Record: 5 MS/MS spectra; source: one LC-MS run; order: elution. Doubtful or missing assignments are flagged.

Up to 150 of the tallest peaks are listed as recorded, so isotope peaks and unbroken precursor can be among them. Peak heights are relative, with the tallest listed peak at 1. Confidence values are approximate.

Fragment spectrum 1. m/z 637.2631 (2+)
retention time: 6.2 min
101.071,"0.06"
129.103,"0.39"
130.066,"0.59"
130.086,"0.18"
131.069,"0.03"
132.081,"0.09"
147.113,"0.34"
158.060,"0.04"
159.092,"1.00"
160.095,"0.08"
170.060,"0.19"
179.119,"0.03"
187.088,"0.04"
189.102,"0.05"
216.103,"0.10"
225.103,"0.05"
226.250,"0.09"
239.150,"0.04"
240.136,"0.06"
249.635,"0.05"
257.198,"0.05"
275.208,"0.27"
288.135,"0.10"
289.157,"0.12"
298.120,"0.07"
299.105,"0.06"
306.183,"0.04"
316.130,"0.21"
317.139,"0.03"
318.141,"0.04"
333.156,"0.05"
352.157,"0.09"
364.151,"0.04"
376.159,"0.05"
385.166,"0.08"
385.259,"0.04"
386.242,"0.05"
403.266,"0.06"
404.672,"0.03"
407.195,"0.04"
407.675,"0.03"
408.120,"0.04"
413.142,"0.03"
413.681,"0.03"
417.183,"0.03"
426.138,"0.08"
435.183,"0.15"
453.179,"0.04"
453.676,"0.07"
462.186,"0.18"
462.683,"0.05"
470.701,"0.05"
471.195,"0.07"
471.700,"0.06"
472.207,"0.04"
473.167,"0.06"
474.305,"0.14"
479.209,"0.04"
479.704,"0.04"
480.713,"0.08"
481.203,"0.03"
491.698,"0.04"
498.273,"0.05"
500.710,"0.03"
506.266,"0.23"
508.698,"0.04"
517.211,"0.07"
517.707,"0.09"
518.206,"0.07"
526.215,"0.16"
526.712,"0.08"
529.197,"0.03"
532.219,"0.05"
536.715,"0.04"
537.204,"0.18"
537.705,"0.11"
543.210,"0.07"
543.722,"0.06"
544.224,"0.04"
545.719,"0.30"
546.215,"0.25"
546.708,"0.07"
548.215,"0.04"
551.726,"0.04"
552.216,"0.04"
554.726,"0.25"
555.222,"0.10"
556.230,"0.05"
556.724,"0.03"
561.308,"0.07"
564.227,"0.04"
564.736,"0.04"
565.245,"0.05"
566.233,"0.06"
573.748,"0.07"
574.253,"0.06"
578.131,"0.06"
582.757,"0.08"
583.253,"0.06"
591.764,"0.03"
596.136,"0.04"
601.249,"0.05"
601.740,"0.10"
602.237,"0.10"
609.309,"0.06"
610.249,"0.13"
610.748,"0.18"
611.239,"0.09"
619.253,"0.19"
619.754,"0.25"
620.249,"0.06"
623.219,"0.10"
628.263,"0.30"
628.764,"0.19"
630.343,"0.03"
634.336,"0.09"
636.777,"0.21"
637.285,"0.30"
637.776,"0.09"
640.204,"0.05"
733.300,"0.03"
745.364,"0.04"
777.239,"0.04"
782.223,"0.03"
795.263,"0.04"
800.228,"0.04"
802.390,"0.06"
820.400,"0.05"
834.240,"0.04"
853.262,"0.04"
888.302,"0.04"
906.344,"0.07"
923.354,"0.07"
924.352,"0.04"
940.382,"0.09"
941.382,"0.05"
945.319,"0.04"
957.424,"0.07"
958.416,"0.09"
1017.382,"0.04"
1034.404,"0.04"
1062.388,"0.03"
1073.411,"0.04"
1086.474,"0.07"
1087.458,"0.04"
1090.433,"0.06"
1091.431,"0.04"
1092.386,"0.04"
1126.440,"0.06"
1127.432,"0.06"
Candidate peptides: {"WENGEC(+57.02)AQKK with an aluminium ion in place of three protons (+23.958 Da) (unlocalised)": "probable"}
Annotation: 101.071 is immonium Q, 129.103 is y1-H2O, 130.086 is y1-NH3, 147.113 is y1, 159.092 is immonium W, 160.095 is immonium W isotope, 257.198 is y2-H2O, 275.208 is y2, 288.135 is a2, 298.120 is b2-H2O, 316.130 is b2, 385.166 is y6-H2O 2+, 385.259 is y3-H2O, 386.242 is y3-NH3, 403.266 is y3, 413.681 is y7-H2O 2+, 470.701 is y8-H2O 2+, 471.195 is y8-NH3 2+, 471.700 is y8-NH3 2+ isotope, 474.305 is y4, 479.704 is y8 2+, 628.263 is p-H2O 2+, 628.764 is p-H2O 2+ isotope, 634.336 is y5, 782.223 is b6-H2O, 800.228 is b6, 853.262 is b7-H2O

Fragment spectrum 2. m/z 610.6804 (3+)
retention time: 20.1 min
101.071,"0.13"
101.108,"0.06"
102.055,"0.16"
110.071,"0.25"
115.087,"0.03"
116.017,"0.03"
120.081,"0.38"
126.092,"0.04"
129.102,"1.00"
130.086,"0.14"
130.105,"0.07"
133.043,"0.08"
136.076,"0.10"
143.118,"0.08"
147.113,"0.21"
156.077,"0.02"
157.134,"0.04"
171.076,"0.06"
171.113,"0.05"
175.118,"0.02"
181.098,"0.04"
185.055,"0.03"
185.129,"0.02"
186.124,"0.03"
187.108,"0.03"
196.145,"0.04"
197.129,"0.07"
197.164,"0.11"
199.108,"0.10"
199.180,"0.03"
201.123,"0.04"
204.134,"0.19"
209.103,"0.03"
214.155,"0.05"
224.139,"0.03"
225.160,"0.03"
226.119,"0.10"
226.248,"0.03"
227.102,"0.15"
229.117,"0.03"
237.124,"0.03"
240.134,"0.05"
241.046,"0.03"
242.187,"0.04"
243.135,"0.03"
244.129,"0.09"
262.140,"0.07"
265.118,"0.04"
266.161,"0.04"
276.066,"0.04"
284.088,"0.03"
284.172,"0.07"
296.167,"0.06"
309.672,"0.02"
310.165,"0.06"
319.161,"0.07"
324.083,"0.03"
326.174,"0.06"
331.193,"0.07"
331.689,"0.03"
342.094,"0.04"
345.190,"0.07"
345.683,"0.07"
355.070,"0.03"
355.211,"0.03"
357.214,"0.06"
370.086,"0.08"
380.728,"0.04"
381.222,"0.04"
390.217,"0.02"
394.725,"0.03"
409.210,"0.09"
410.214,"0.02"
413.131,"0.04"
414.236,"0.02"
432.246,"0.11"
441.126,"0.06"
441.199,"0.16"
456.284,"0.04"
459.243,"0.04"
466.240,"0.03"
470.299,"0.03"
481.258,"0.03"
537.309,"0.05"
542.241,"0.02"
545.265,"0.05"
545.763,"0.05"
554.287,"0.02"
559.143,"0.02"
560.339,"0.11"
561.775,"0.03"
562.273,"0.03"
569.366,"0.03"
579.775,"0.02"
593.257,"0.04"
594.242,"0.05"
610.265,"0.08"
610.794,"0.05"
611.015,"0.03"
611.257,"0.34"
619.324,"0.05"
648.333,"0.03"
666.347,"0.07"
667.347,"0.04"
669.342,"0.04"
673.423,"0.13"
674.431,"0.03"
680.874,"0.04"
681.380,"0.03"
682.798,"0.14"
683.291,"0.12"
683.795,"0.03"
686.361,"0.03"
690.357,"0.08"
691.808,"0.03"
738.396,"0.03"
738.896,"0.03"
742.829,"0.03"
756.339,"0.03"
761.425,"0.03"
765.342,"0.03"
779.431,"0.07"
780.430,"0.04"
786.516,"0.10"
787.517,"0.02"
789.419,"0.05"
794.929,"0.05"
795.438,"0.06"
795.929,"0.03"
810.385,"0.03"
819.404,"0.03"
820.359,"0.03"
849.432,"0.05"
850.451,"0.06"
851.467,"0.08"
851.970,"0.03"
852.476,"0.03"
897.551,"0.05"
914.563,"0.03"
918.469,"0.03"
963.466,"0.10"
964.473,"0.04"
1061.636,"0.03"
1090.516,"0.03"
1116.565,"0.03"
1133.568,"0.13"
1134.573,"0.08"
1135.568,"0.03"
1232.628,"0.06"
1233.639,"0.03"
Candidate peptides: {"KILDKVGINYW(+31.99)LAHK": "probable"}
Annotation: 101.108 is a1, 110.071 is immonium H, 129.102 is y1-H2O, 130.086 is y1-NH3, 130.105 is y1-H2O isotope, 136.076 is immonium Y, 147.113 is y1, 225.160 is b2-NH3, 242.187 is b2, 266.161 is y2-H2O, 284.172 is y2, 355.211 is y3, 470.299 is b4, 669.342 is y5-NH3, 680.874 is y11 2+, 681.380 is y11 2+ isotope, 686.361 is y5, 738.396 is y12 2+, 738.896 is y12 2+ isotope, 794.929 is y13 2+, 849.432 is y6, 851.467 is y14 2+, 851.970 is y14 2+ isotope, 852.476 is y14 2+ 2nd isotope, 963.466 is y7, 964.473 is y7 isotope, 1116.565 is y9-NH3, 1133.568 is y9, 1134.573 is y9 isotope, 1135.568 is y9 2nd isotope, 1232.628 is y10, 1233.639 is y10 isotope

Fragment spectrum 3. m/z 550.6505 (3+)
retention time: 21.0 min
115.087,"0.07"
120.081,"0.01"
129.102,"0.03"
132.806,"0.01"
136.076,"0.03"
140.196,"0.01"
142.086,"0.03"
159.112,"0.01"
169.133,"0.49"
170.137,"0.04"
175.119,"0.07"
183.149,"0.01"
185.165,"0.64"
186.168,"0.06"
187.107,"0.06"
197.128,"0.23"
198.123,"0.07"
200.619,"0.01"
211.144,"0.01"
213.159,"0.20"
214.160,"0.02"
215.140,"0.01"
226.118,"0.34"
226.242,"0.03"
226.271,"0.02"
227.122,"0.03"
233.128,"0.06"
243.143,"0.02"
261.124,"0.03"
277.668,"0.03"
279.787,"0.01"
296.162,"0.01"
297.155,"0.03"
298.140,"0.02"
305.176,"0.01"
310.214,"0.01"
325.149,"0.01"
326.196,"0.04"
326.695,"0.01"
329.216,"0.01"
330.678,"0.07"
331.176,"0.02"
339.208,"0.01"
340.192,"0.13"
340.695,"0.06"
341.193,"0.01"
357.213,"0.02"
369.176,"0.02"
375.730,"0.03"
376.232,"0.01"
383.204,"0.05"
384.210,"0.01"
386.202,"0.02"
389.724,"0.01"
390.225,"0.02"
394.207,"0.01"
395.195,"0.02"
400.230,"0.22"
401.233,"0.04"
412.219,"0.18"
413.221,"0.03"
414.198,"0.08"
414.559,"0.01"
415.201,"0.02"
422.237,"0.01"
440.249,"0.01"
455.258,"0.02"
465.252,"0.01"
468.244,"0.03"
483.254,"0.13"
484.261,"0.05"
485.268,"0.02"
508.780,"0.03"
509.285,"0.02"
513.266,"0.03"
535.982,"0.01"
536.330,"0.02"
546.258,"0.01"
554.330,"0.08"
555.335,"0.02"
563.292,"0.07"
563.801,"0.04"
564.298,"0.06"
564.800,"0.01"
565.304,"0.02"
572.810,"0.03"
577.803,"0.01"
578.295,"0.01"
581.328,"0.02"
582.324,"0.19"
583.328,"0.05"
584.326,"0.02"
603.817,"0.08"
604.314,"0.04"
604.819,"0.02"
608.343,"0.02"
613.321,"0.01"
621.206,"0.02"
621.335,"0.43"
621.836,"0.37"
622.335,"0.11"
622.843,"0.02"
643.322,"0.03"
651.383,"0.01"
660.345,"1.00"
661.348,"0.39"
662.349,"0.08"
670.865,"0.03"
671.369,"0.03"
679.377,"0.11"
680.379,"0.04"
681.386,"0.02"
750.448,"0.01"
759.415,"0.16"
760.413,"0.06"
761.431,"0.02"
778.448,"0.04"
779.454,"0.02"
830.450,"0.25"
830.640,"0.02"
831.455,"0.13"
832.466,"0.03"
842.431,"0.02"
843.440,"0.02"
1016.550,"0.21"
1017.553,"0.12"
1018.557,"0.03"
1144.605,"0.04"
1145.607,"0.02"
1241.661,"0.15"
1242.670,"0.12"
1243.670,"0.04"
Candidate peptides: {"VLPVPQK(+58.01)AVPYPQR": "favoured"}
Annotation: 136.076 is immonium Y, 169.133 is int. PV-CO, 170.137 is int. PV-CO isotope, 175.119 is y1, 183.149 is int. LP-CO, 185.165 is a2, 186.168 is a2 isotope, 197.128 is int. PV, 198.123 is int. PQ-CO, 200.619 is y3 2+, 211.144 is int. LP, 213.159 is b2, 214.160 is b2 isotope, 226.118 is int. PQ, 227.122 is int. PQ isotope, 233.128 is int. PY-CO, 261.124 is int. PY, 310.214 is b3, 330.678 is y5 2+, 331.176 is y5 2+ isotope, 357.213 is int. K(+58.01)AV, 383.204 is y3-NH3, 384.210 is y3-NH3 isotope, 386.202 is int. QK(+58.01)A, 400.230 is y3, 401.233 is y3 isotope, 412.219 is int. PQK(+58.01), 413.221 is int. PQK(+58.01) isotope, 422.237 is int. PVPQ, 483.254 is int. PQK(+58.01)A, 484.261 is int. PQK(+58.01)A isotope, 485.268 is int. QK(+58.01)AV, 508.780 is y8 2+, 509.285 is y8 2+ isotope, 563.292 is y4, 572.810 is y9 2+, 582.324 is int. PQK(+58.01)AV, 583.328 is int. PQK(+58.01)AV isotope, 584.326 is int. PQK(+58.01)AV 2nd isotope, 608.343 is int. PVPQK(+58.01), 621.335 is y10 2+, 621.836 is y10 2+ isotope, 622.335 is y10 2+ 2nd isotope, 643.322 is y5-NH3, 660.345 is y5, 661.348 is y5 isotope, 662.349 is y5 2nd isotope, 670.865 is y11 2+, 671.369 is y11 2+ isotope, 679.377 is int. PVPQK(+58.01)A, 680.379 is int. PVPQK(+58.01)A isotope, 681.386 is int. PVPQK(+58.01)A 2nd isotope, 759.415 is y6, 760.413 is y6 isotope, 830.450 is y7, 831.455 is y7 isotope, 832.466 is y7 2nd isotope, 1016.550 is y8, 1017.553 is y8 isotope, 1018.557 is y8 2nd isotope, 1144.605 is y9, 1145.607 is y9 isotope, 1241.661 is y10, 1242.670 is y10 isotope, 1243.670 is y10 2nd isotope

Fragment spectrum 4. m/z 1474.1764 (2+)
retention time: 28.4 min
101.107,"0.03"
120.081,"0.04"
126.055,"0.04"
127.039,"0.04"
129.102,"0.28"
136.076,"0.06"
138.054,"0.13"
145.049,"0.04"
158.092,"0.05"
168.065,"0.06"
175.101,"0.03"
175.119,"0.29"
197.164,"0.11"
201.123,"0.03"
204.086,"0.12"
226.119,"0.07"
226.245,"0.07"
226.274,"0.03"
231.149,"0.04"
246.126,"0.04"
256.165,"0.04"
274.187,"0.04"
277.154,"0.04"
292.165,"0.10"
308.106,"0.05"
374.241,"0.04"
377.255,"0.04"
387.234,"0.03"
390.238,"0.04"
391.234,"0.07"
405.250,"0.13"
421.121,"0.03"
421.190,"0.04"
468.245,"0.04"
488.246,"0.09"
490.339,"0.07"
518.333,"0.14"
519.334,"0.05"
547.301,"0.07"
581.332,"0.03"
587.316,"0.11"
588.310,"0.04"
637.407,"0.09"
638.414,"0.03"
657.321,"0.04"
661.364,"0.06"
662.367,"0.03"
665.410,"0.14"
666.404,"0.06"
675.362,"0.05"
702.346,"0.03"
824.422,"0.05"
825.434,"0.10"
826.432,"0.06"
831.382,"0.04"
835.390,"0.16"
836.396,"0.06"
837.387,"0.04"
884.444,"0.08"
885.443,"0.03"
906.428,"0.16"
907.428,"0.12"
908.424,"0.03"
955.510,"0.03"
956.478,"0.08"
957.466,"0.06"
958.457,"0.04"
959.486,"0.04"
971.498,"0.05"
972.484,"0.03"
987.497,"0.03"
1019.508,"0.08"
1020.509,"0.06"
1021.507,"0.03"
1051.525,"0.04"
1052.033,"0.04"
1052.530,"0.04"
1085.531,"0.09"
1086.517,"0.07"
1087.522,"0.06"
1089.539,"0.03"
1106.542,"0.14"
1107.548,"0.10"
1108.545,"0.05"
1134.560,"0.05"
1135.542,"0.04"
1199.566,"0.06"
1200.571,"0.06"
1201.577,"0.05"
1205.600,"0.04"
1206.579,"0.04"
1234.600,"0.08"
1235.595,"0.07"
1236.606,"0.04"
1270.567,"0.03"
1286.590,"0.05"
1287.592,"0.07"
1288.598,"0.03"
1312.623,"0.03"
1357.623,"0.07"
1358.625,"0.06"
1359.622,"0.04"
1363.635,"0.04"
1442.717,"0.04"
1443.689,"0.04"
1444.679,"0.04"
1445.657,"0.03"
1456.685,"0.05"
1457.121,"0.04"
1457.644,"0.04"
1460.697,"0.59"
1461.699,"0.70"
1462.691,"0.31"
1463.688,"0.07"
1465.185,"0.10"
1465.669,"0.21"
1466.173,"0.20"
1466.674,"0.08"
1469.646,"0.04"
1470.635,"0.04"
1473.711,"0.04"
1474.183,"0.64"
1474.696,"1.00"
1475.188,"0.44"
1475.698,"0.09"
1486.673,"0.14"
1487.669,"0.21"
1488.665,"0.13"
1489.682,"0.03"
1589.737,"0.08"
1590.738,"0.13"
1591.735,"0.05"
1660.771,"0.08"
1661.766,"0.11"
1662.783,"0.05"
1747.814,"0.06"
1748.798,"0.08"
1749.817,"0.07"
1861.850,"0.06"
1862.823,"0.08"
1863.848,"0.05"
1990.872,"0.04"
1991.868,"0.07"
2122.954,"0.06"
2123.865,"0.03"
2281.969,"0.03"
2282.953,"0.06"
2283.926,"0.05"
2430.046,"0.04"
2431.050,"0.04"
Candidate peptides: {"KYLLFC(+57.02)MENSAEPEQSLAC(+57.02)QC(+57.02)LVR with an M+1 precursor": "outside chance", "KYLLFC(+57.02)MENSAEPEQ(+0.98)SLAC(+57.02)QC(+57.02)LVR": "outside chance"}
Annotation (first sequence): 101.107 is a1, 120.081 is immonium F, 136.076 is immonium Y, 158.092 is y1-NH3, 175.119 is y1, 201.123 is int. SL, 274.187 is y2, 277.154 is int. YL, 292.165 is b2, 308.106 is int. FC(+57.02), 374.241 is int. LLF, 377.255 is a3, 387.234 is b3-H2O, 390.238 is int. YLL, 405.250 is b3, 421.121 is int. C(+57.02)ME, 421.190 is int. LFC(+57.02), 490.339 is a4, 518.333 is b4, 519.334 is b4 isotope, 547.301 is y4, 675.362 is y5, 825.434 is b6, 826.432 is b6 isotope, 835.390 is y6, 836.396 is y6 isotope, 906.428 is y7, 907.428 is y7 isotope, 908.424 is y7 2nd isotope, 956.478 is b7, 1019.508 is y8, 1020.509 is y8 isotope, 1021.507 is y8 2nd isotope, 1106.542 is y9, 1107.548 is y9 isotope, 1108.545 is y9 2nd isotope, 1199.566 is b9, 1200.571 is b9 isotope, 1201.577 is b9 2nd isotope, 1234.600 is y10, 1235.595 is y10 isotope, 1236.606 is y10 2nd isotope, 1286.590 is b10, 1287.592 is b10 isotope, 1288.598 is b10 2nd isotope, 1357.623 is b11, 1358.625 is b11 isotope, 1359.622 is b11 2nd isotope, 1363.635 is y11, 1460.697 is y12, 1461.699 is y12 isotope, 1462.691 is y12 2nd isotope, 1463.688 is y12 3rd isotope, 1465.185 is p-NH3 2+, 1469.646 is b12-NH3, 1486.673 is b12, 1487.669 is b12 isotope, 1488.665 is b12 2nd isotope, 1589.737 is y13, 1590.738 is y13 isotope, 1591.735 is y13 2nd isotope, 1660.771 is y14, 1661.766 is y14 isotope, 1662.783 is y14 2nd isotope, 1747.814 is y15, 1861.850 is y16, 2281.969 is y19

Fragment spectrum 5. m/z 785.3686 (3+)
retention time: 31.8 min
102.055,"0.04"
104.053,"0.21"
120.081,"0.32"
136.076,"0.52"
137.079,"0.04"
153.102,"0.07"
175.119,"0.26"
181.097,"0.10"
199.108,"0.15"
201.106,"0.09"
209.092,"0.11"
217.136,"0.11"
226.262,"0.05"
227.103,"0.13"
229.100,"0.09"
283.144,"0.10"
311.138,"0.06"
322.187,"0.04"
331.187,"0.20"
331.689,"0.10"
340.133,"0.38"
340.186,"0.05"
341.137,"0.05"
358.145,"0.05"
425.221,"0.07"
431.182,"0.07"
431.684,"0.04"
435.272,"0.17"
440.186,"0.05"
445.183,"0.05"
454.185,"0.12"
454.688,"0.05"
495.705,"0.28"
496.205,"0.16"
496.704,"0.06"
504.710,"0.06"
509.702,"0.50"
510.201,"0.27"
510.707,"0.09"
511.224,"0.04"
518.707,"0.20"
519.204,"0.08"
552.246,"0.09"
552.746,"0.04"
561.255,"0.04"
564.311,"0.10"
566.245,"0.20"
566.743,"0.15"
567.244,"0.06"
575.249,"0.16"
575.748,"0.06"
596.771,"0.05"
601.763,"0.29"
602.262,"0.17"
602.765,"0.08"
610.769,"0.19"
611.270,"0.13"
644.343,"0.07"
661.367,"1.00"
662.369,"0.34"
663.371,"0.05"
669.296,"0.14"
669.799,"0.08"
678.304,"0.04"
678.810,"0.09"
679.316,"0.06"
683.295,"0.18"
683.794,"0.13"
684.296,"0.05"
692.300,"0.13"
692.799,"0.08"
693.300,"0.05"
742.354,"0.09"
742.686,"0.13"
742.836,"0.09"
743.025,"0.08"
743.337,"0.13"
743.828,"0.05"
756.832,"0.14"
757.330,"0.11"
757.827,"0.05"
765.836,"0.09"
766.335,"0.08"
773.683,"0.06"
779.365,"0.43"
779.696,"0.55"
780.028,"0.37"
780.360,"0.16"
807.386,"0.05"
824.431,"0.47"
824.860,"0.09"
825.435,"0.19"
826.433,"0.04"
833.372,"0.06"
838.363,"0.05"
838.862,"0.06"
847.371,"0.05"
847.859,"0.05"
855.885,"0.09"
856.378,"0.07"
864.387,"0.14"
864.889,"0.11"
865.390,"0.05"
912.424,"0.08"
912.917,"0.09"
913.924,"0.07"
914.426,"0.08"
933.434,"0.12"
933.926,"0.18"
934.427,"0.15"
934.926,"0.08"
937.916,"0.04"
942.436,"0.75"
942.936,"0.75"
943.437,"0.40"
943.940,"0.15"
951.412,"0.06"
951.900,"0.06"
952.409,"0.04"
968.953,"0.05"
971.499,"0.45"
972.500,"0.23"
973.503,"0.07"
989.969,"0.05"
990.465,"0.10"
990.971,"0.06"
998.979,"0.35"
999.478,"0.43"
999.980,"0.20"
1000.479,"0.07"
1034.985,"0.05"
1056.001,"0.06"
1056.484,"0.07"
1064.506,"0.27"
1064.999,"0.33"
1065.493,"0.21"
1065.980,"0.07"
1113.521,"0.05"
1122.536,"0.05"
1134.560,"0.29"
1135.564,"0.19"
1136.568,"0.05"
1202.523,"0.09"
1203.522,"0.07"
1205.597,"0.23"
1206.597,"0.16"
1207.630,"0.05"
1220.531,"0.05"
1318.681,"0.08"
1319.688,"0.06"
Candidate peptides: {"EPMIGVNQELAYFYPELFR with a potassium ion in place of a proton (+37.956 Da) (unlocalised)": "probable"}
Annotation: 102.055 is a1, 104.053 is immonium M, 120.081 is immonium F, 136.076 is immonium Y, 137.079 is immonium Y isotope, 175.119 is y1, 199.108 is a2, 201.106 is int. PM-CO, 209.092 is b2-H2O, 227.103 is b2, 229.100 is int. PM, 283.144 is int. YF-CO, 311.138 is int. YF, 322.187 is y2, 331.187 is y5 2+, 331.689 is y5 2+ isotope, 340.133 is b3-H2O, 340.186 is int. PEL, 341.137 is b3-H2O isotope, 358.145 is b3, 435.272 is y3, 564.311 is y4, 644.343 is y5-NH3, 661.367 is y5, 662.369 is y5 isotope, 663.371 is y5 2nd isotope, 742.354 is y18 3+, 742.686 is y18 3+ isotope, 743.025 is y18 3+ 2nd isotope, 743.337 is y11 2+, 779.365 is p-H2O 3+, 779.696 is p-H2O 3+ isotope, 780.028 is p-H2O 3+ 2nd isotope, 780.360 is p-H2O 3+ 3rd isotope, 824.431 is y6, 825.435 is y6 isotope, 826.433 is y6 2nd isotope, 855.885 is y13-NH3 2+, 864.387 is y13 2+, 864.889 is y13 2+ isotope, 865.390 is y13 2+ 2nd isotope, 933.434 is y15-H2O 2+, 933.926 is y15-NH3 2+, 934.427 is y15-NH3 2+ isotope, 934.926 is y15-NH3 2+ 2nd isotope, 942.436 is y15 2+, 942.936 is y15 2+ isotope, 943.437 is y15 2+ 2nd isotope, 943.940 is y15 2+ 3rd isotope, 971.499 is y7, 972.500 is y7 isotope, 973.503 is y7 2nd isotope, 989.969 is y16-H2O 2+, 990.465 is y16-NH3 2+, 990.971 is y16-NH3 2+ isotope, 998.979 is y16 2+, 999.478 is y16 2+ isotope, 999.980 is y16 2+ 2nd isotope, 1000.479 is y16 2+ 3rd isotope, 1056.001 is y17-NH3 2+, 1064.506 is y17 2+, 1064.999 is y17 2+ isotope, 1065.493 is y17 2+ 2nd isotope, 1134.560 is y8, 1135.564 is y8 isotope, 1136.568 is y8 2nd isotope, 1202.523 is b11-H2O, 1203.522 is b11-H2O isotope, 1205.597 is y9, 1206.597 is y9 isotope, 1220.531 is b11, 1318.681 is y10, 1319.688 is y10 isotope

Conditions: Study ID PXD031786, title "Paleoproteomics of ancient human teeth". The sample under study is from Homo sapiens. Proteins briefly migrated on SDS-PAGE, excised as a single band, cysteines alkylated, trypsin digested; label-free shotgun LC-MS/MS on an Orbitrap Exploris 480. The protease here was trypsin. The data come from Orbitrap Exploris 480.